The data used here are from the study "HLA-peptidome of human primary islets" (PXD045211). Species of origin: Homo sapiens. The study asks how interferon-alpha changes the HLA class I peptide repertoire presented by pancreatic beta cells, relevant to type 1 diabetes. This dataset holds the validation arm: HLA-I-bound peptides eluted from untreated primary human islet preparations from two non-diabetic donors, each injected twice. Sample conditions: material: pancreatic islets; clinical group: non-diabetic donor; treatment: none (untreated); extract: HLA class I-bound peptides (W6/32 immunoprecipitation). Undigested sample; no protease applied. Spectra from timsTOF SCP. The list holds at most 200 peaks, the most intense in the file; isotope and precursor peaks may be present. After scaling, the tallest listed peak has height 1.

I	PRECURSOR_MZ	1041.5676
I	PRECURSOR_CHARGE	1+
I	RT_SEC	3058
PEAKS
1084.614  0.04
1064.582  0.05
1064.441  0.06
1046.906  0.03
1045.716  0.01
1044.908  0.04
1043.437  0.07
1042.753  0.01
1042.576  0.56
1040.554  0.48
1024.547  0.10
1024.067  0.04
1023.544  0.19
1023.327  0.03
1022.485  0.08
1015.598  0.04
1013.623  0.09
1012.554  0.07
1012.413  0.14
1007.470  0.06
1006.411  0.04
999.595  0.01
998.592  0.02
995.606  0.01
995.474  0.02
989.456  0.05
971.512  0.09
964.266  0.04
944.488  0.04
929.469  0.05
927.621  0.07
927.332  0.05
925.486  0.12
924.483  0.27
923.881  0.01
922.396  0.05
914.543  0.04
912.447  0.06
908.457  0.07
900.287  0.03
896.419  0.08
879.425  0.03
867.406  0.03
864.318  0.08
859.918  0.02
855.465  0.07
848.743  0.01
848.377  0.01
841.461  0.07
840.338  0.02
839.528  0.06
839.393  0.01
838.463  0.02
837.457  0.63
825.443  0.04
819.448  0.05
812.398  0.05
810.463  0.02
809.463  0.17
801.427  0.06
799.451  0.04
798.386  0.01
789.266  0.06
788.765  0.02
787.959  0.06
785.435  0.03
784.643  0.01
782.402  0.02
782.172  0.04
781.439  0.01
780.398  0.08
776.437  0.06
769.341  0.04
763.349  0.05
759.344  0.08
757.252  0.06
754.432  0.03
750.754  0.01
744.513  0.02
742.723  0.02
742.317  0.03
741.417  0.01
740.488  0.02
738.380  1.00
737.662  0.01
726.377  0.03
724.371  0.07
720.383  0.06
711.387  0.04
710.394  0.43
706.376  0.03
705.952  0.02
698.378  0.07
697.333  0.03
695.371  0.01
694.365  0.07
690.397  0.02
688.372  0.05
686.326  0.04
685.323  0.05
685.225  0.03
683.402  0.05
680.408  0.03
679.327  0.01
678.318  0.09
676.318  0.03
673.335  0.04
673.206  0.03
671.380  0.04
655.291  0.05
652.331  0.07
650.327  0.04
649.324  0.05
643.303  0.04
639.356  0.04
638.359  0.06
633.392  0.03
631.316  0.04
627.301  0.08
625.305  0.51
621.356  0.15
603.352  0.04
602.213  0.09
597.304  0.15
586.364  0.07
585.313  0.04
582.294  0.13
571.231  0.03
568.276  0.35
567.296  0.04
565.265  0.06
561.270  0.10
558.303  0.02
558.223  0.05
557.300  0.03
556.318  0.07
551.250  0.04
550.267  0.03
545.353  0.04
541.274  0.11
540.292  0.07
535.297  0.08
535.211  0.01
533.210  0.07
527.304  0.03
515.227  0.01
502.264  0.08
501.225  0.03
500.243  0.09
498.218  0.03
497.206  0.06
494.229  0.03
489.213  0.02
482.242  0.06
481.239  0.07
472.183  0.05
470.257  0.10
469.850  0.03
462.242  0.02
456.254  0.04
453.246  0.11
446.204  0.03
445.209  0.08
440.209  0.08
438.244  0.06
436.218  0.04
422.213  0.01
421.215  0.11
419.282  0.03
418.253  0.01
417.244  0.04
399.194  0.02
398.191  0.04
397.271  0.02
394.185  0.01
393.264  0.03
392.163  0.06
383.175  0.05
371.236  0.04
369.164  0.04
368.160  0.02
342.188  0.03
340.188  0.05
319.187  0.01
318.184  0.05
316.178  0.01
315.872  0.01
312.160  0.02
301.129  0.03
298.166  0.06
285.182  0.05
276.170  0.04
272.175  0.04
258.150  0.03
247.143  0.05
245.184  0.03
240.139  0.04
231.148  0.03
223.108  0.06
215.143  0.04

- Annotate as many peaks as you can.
  621.356 [y6], 258.150 [b2 +KE], 421.215 [b3 +Y], 568.276 [b4 +F], 625.305 [b5 +G], 738.380 [b6 +I], 837.457 [b7 +V], 924.483 [b8 +S], 603.352 [y6-H2O], 550.267 [b4-H2O], 551.250 [b4-NH3], 720.383 [b6-H2O], 819.448 [b7-H2O], 597.304 [a5], 710.394 [a6], 809.463 [a7], 1023.544 [prec-H2O], 318.184 [int(FGI)], 368.160 [int(YFG)], 417.244 [int(FGIV)], 481.239 [int(YFGI)], 497.206 [int(EYFG)], 319.187 [int(FGI) 13C], 418.253 [int(FGIV) 13C], 422.213 [b3 13C], 498.218 [int(EYFG) 13C], 711.387 [a6 13C], 810.463 [a7 13C], 838.463 [b7 13C], 925.486 [b8 13C], 1024.547 [prec-H2O 13C]

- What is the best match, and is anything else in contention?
  KEYFGIVSV
ID confidence: secure